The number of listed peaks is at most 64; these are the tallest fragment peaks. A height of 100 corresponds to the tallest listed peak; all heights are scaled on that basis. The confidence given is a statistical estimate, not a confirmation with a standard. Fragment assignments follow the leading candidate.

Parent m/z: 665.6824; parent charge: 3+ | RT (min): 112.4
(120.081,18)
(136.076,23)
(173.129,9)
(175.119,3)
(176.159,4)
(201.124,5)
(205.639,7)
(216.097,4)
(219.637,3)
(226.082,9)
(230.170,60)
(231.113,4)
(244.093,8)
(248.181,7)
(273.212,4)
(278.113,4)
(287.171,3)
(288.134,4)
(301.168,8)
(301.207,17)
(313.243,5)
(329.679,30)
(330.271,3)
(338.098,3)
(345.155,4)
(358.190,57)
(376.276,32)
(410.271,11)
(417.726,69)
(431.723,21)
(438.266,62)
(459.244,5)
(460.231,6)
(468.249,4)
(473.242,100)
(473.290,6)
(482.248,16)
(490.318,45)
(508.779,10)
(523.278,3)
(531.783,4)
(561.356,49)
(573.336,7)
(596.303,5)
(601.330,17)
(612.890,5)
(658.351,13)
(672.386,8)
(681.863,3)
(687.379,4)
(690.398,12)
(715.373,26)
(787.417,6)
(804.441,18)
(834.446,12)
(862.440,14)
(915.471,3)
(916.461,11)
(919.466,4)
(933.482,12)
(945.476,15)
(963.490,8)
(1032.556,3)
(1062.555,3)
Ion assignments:
y(1)	376.276
y(2)	490.318
y(3)	561.356
y(4)	690.398
y(5)	804.441
y(6)	933.482
y(7)	1032.556
b(1)	301.207
b(2)	438.266
b(2)^2+	219.637
b(3)	601.330
b(3)^2+	301.168
b(4)	658.351
b(4)^2+	329.679
b(5)	715.373
b(5)^2+	358.190
b(6)	862.440
b(6)^2+	431.723
b(7)	963.490
b(7)^2+	482.248
b(8)	1062.555
b(8)^2+	531.783
b(9)^2+	596.303
y(2)-NH3	473.290
y(4)-H2O	672.386
y(5)-NH3	787.417
y(6)-H2O	915.471
y(6)-NH3	916.461
b(7)-H2O	945.476
b(7)-H2O^2+	473.242
a(1)	273.212
a(2)	410.271
a(3)	573.336
a(5)	687.379
a(6)	834.446
int. TV-CO	173.129
int. TV	201.124
int. Q(deam)N-CO	216.097
int. Q(deam)N	244.093
int. YGG	278.113
imm. F	120.081
imm. Y	136.076
tag ion	230.170
Likeliest peptide: (tmt)-AHYGGFTVQ(deam)NEANK(tmt) (secure, 99%)
Molecular formula: C83[13C]8H137N21[15N]2O27 | Calculated mass: 1994.0263 Da | Matched intensity: 83% | Cleavages seen: 13 of 13 | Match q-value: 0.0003 | Protein: Fibrinogen beta chain (FGB, P02675) | Protein positions: 354-367 | Precursor neutral mass: 1994.025 Da

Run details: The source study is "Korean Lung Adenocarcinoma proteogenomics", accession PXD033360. Source species: Homo sapiens. Cryo-pulverized tissue lysed in 8 M urea, reduced, alkylated, LysC/trypsin digested, TMT 10-plex labelled, high-pH reversed-phase fractionated (24 fractions), nanoLC C18 50 cm, 180 min gradient, Q Exactive DDA HCD. Protease for the digest: trypsin. MS instrument: Q Exactive | fragmentation: HCD.